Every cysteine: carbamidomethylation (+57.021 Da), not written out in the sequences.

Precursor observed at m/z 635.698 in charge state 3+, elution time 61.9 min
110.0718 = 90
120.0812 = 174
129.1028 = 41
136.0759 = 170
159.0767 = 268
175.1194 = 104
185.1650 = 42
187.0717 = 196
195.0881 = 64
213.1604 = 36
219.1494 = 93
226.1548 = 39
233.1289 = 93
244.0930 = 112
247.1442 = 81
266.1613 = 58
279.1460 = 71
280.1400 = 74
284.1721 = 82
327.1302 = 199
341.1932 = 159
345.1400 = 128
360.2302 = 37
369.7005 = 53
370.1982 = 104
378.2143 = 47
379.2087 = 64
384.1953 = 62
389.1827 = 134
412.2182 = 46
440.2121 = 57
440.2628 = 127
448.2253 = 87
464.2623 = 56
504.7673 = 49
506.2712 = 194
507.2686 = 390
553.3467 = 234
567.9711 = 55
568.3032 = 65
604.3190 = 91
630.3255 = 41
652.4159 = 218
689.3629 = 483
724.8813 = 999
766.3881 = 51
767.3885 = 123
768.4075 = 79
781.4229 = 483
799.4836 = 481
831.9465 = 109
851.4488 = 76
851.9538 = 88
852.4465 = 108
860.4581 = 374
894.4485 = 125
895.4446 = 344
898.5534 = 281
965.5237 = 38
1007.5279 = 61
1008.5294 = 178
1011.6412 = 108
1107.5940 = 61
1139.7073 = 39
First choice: [Acetyl]-VHVQPYQIVFVLVGHK, probability 0.99
Mods: acetylation on the N-terminus; Formula: C92H141N23O21; Matched intensity: 32%; Bond coverage: 12 of 15; Taxon: Homo sapiens; Precursor neutral mass: 1904.072 Da; Residues the ladder does not order: V1-H2, P5-Y6, H15-K16
Annotated peaks:
110.0718 = 90 = Imm-H
120.0812 = 174 = Imm-F
129.1028 = 41 = y1-H2O
136.0759 = 170 = Imm-Y
159.0767 = 268 = unknown
175.1194 = 104 = unknown
185.1650 = 42 = unknown
187.0717 = 196 = unknown
195.0881 = 64 = unknown
213.1604 = 36 = unknown
219.1494 = 93 = unknown
226.1548 = 39 = unknown
233.1289 = 93 = unknown
244.0930 = 112 = unknown
247.1442 = 81 = unknown
266.1613 = 58 = y2-H2O
279.1460 = 71 = b2
280.1400 = 74 = unknown
284.1721 = 82 = y2
327.1302 = 199 = unknown
341.1932 = 159 = y3
345.1400 = 128 = unknown
360.2302 = 37 = internal-IVF
369.7005 = 53 = unknown
370.1982 = 104 = unknown
378.2143 = 47 = b3
379.2087 = 64 = unknown
384.1953 = 62 = unknown
389.1827 = 134 = internal-QPY
412.2182 = 46 = unknown
440.2121 = 57 = unknown
440.2628 = 127 = y4
448.2253 = 87 = unknown
464.2623 = 56 = unknown
504.7673 = 49 = unknown
506.2712 = 194 = b4
507.2686 = 390 = unknown
553.3467 = 234 = y5
567.9711 = 55 = unknown
568.3032 = 65 = unknown
604.3190 = 91 = unknown
630.3255 = 41 = unknown
652.4159 = 218 = y6
689.3629 = 483 = unknown
724.8813 = 999 = unknown
766.3881 = 51 = b6
767.3885 = 123 = unknown
768.4075 = 79 = unknown
781.4229 = 483 = unknown
799.4836 = 481 = y7
831.9465 = 109 = unknown
851.4488 = 76 = unknown
851.9538 = 88 = unknown
852.4465 = 108 = unknown
860.4581 = 374 = unknown
894.4485 = 125 = b7
895.4446 = 344 = unknown
898.5534 = 281 = y8
965.5237 = 38 = unknown
1007.5279 = 61 = b8
1008.5294 = 178 = unknown
1011.6412 = 108 = y9
1107.5940 = 61 = unknown
1139.7073 = 39 = unknown

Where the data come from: The sample was sourced from Homo sapiens. Peptides were produced with trypsin as the protease. Fragmentation | HCD.